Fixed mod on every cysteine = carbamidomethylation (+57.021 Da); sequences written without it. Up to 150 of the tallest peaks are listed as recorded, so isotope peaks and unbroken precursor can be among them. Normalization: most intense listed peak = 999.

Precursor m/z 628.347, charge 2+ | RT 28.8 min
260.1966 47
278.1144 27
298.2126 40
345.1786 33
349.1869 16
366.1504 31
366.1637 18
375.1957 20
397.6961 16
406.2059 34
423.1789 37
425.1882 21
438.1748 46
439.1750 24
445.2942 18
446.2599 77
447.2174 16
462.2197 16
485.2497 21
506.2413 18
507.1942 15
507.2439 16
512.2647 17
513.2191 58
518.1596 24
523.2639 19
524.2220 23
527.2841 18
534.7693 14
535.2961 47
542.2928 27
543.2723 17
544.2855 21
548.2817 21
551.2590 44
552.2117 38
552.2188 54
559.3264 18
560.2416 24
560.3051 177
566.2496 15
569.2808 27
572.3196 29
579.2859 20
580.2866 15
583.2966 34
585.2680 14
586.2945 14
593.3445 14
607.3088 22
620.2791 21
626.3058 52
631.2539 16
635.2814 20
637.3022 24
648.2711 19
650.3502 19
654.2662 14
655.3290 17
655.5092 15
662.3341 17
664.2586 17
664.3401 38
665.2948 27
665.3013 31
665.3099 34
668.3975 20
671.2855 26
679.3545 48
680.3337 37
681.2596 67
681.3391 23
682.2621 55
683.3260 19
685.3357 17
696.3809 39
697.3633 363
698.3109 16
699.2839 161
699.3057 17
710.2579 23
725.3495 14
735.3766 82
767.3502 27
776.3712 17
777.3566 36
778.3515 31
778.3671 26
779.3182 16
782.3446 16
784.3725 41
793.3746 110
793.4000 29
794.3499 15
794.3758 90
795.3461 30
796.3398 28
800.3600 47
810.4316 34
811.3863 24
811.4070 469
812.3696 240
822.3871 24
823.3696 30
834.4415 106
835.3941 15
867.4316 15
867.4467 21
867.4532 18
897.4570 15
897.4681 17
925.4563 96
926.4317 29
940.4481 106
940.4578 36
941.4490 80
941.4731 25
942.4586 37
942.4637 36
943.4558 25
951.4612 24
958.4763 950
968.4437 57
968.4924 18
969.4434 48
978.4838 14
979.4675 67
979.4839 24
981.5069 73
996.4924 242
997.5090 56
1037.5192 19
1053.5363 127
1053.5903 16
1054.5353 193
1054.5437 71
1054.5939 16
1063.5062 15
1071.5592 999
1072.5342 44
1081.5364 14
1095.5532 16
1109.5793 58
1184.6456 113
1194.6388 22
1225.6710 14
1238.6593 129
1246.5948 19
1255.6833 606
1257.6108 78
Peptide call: AILFNHNGEIK
Assignment confidence: 0.99
Could also be: none
Chemical formula: C57H90N16O16; Intensity explained: 55%; Backbone bonds with an ion: 10 of 10; Taxon: Chryseobacterium nematophagum; Residues whose order the peaks leave open: none
Fragment matches:
260.1966 y(2)
298.2126 b(3)
349.1869 y(6)²⁺
366.1504 internal NHN
397.6961 y(7)-NH3²⁺
406.2059 y(7)²⁺
438.1748 internal HNGE
439.1750 internal HNGE+i
446.2599 y(4)
512.2647 internal LFNH
513.2191 internal FNHN
527.2841 y(9)-H2O²⁺
542.2928 b(5)-NH3
543.2723 y(5)-NH3
559.3264 b(5)
560.3051 y(5)
679.3545 b(6)-NH3
680.3337 y(6)-NH3
681.3391 y(6)-NH3+i
696.3809 b(6)
697.3633 y(6)
793.4000 b(7)-NH3
810.4316 b(7)
811.4070 y(7)
867.4467 b(8)
940.4578 y(8)-H2O
958.4763 y(8)
968.4924 a(9)
978.4838 b(9)-H2O
979.4675 b(9)-NH3
996.4924 b(9)
1054.5353 y(9)-NH3
1071.5592 y(9)
1109.5793 b(10)
1184.6456 y(10)
1255.6833 prec

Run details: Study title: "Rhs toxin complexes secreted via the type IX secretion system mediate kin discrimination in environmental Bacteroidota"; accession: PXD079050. The sample was prepared from Chryseobacterium nematophagum. Conditions of this sample: material: culture supernatant (secreted proteins); time: overnight culture; extract: TCA precipitation. Peptides were generated by digestion with trypsin. Spectra from timsTOF HT.